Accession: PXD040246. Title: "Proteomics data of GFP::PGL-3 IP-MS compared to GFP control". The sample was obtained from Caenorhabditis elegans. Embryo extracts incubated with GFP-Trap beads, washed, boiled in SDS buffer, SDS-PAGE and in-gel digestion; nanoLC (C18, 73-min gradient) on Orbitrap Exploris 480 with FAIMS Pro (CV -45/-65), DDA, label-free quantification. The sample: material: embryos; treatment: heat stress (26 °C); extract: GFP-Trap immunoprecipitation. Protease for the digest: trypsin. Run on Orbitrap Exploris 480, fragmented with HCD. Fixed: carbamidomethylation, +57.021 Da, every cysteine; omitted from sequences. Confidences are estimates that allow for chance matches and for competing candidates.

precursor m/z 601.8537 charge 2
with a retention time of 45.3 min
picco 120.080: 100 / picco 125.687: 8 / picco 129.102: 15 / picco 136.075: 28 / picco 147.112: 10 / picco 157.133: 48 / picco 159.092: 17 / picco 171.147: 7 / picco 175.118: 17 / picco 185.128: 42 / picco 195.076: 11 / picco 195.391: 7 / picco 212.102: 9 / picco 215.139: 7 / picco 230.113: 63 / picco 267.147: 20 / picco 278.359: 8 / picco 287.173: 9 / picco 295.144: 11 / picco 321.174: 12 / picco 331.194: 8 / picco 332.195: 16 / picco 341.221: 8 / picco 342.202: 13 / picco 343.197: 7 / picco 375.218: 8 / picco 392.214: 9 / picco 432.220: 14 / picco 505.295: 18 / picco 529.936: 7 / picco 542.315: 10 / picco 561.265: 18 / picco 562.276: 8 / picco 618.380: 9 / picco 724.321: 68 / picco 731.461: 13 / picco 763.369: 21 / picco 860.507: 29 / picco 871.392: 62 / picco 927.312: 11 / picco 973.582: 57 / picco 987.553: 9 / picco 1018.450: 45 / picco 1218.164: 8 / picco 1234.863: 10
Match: TQLEILLASSK
Conf.: secure
Next best: nothing close
Modifications: none | Precursor error: +0.9 ppm | Explained intensity: 28% | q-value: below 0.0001 | Source protein: Proteasome activator complex subunit 4 (C14C10.5, Q17971) | Position in protein: 1415-1425 | Organism: Caenorhabditis elegans | Neutral mass: 1201.693 Da | Residues the ladder does not order: T1-Q2
Fragment ions: 147.112 is y1, 321.174 is y3, 392.214 is y4, 505.295 is y5, 618.380 is y6, 731.461 is y7, 860.507 is y8, 973.582 is y9, 230.113 is b2, 343.197 is b3, 129.102 is y1-18, 542.315 is y10-18(2+), 212.102 is b2-18